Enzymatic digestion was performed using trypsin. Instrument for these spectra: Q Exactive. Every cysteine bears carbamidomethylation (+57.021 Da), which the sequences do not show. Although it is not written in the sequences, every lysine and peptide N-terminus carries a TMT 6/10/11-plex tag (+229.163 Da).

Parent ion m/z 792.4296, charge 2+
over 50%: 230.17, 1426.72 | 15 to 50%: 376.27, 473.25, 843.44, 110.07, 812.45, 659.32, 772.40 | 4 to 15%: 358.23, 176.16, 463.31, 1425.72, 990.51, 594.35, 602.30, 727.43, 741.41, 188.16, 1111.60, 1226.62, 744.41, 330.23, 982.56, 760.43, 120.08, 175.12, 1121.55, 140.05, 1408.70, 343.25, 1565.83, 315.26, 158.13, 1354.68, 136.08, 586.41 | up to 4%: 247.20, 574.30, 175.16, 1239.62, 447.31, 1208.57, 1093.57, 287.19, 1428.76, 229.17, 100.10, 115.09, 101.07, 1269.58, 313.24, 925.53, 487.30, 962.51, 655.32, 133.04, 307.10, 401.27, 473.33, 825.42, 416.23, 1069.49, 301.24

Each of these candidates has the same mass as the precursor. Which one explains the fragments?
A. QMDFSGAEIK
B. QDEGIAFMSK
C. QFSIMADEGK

Which one? B, QDEGIAFMSK.

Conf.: firm, 99%
Assigned peaks:
mz,ion
230.17,tag ion
376.27,y1
473.25,b2
843.44,b6
812.45,y5
659.32,b4
772.40,b5
358.23,b1
463.31,y2
990.51,b7
594.35,y3
602.30,b3
741.41,y4
1111.60,y8
1226.62,y9
744.41,a5
330.23,a1
982.56,y7
120.08,F immonium
1121.55,b8
574.30,a3
1208.57,b9
101.07,Q immonium
925.53,y6
962.51,a7
825.42,b6-H2O